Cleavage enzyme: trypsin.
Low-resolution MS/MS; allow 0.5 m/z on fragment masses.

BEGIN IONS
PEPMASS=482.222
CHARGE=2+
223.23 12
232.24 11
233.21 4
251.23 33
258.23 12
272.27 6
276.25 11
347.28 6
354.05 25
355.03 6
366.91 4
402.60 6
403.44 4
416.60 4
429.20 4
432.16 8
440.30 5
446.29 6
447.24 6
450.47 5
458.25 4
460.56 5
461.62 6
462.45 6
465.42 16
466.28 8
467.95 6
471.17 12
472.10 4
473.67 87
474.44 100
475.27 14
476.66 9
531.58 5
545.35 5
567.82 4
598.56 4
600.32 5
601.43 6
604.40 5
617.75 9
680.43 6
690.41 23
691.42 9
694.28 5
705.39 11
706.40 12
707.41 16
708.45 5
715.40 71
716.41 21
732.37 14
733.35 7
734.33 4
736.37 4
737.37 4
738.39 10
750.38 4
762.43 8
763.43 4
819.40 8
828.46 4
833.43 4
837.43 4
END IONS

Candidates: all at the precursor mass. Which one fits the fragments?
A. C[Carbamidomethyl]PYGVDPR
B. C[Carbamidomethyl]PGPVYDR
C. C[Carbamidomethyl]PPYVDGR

C
The matched b and y ions number 5 for A, 5 for B and 11 for C.

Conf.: 99%
Explained peaks: 473.67 precursor-18^2+; 354.05 y6^2+; 732.37 b6; 706.40 y6; 258.23 b2; 232.24 y2; 733.35 b6 13C; 446.29 y4; 347.28 y3